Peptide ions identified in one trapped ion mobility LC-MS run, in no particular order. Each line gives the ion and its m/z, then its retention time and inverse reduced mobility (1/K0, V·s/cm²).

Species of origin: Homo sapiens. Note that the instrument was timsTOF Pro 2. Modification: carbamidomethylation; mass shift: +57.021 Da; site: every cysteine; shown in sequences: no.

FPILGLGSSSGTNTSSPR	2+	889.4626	71.5	1.108
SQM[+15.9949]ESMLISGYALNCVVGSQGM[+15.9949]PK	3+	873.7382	81.3	1.132
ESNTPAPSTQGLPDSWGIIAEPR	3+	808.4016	82.2	1.052
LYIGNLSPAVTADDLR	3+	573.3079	79.7	0.905
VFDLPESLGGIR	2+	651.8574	81.7	0.965
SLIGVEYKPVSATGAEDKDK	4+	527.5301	52.8	0.888
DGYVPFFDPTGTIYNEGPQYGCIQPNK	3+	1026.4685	94.7	1.065
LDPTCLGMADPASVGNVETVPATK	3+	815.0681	78.3	1.050
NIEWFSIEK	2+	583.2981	74.9	0.903
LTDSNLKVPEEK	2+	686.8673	41.6	1.005
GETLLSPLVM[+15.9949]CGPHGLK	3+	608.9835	69.4	0.905
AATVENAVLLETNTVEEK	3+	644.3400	70.1	0.951
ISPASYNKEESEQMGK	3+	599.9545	35.8	0.861
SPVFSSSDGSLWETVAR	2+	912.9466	79.2	1.135
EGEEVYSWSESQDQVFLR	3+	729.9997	79.3	0.961
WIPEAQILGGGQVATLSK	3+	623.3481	82.4	0.931
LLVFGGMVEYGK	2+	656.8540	79.9	1.027
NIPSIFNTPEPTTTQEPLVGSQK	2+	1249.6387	81.0	1.313
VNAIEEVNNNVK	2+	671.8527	48.5	0.991
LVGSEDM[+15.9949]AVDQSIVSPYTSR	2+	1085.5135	66.5	1.218
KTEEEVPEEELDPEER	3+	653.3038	50.7	0.889
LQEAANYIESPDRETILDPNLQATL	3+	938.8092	88.6	1.018
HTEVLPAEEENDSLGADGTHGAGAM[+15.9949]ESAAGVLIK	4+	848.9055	63.8	1.108
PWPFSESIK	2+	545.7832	70.7	0.899
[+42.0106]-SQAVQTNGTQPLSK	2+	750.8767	49.3	1.060
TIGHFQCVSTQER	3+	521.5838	38.3	0.824
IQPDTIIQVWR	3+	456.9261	79.7	0.794